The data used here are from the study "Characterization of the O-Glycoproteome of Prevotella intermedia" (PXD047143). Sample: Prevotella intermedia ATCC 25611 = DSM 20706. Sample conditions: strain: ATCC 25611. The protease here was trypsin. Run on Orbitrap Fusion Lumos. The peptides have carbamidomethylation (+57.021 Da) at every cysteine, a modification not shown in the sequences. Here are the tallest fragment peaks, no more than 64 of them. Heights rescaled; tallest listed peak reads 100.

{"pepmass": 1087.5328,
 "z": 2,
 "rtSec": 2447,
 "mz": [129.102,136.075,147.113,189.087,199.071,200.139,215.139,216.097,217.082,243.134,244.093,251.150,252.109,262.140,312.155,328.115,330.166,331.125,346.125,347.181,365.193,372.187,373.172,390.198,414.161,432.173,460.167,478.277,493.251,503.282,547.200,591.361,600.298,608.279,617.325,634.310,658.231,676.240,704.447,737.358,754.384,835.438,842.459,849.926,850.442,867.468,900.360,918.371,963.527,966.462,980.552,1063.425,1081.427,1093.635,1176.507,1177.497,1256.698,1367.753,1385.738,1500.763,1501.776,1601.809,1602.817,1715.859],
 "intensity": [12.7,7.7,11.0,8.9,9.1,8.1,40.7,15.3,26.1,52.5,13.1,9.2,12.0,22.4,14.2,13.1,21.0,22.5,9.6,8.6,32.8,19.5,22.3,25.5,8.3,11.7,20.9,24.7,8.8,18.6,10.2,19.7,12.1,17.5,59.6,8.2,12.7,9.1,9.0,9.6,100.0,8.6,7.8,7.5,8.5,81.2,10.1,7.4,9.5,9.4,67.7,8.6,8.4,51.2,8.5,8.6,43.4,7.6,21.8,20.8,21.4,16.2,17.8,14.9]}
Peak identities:
147.113 → y1
262.140 → y2
390.198 → y3
503.282 → y4
617.325 → y5
754.384 → y6
867.468 → y7
980.552 → y8
1093.635 → y9
1256.698 → y10
1385.738 → y11
1500.763 → y12
1601.809 → y13
1715.859 → y14
966.462 → y16²⁺
243.134 → b2
330.166 → b3
918.371 → b8
1081.427 → b9
129.102 → y1-H2O
372.187 → y3-H2O
373.172 → y3-NH3
600.298 → y5-NH3
737.358 → y6-NH3
850.442 → y7-NH3
963.527 → y8-NH3
849.926 → y14-NH3²⁺
312.155 → b3-H2O
900.360 → b8-H2O
1063.425 → b9-H2O
1176.507 → b10-H2O
1177.497 → b10-NH3
215.139 → a2
189.087 → internal-ES-CO
199.071 → internal-ES-H2O
216.097 → internal-NT
217.082 → internal-ES
244.093 → internal-EN
251.150 → internal-LH
252.109 → internal-HN
328.115 → internal-ESE-H2O
331.125 → internal-SEN
346.125 → internal-ESE
365.193 → internal-LHN
432.173 → internal-SENT
460.167 → internal-ESEN
478.277 → internal-ILHN
493.251 → internal-HNIQ
136.075 → imm. Y
1501.776 → y12 M+1
1602.817 → y13 M+1
Matches:
- IESENTDEYIILHNIQDK, 99%
Modifications: none; Monoisotopic mass: 2173.0539 Da; Precursor mass error: -1.3 ppm; Share of listed intensity explained: 89%; Backbone bonds with an ion: 16 of 17; Observed mass: 2173.051 Da; Residues the ladder does not order: I1-E2